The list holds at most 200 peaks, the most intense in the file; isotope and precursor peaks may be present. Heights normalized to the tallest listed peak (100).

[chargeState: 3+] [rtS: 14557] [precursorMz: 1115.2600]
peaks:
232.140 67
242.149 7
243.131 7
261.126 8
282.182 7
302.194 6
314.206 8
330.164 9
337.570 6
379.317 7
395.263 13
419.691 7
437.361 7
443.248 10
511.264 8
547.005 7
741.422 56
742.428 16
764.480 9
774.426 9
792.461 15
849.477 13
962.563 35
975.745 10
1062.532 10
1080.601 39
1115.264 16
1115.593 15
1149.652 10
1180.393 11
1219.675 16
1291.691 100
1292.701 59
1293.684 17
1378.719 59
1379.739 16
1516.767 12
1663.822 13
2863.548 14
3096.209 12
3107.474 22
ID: VLLSLEHGLWAPNLHFHSPNPEIPALLDGR selected as M+1
Confidence: leaning
Alternative assignments: VLLSLEHGLWAPN[Deamidated]LHFHSPNPEIPALLDGR [doubtful]
Protein: Fatty acid synthase (FASN, P49327)
Protein positions: 344-373
Organism: Homo sapiens
Identified fragments, taking the likeliest candidate:
232.140 → y2+
741.422 → y7+
1080.601 → y10+
1291.691 → y12+
1378.719 → y13+
792.461 → b7+
849.477 → b8+
962.563 → b9+
1219.675 → b11+
395.263 → b4-H2O+
243.131 → internal-LE
282.182 → internal-IPA
314.206 → internal-LLS
330.164 → internal-SLE
443.248 → internal-LSLE
742.428 → y7+ iso1
1292.701 → y12+ iso1

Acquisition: The sample comes from Homo sapiens. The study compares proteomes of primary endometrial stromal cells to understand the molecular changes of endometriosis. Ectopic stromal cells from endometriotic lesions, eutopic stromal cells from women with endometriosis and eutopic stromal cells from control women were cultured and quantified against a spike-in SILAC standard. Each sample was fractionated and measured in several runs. Sample conditions: material: eutopic endometrial stromal cells; clinical group: control (no endometriosis); method: SILAC spike-in standard, Q Exactive LC-MS/MS. Peptides were generated by digestion with trypsin. Fragmentation: HCD.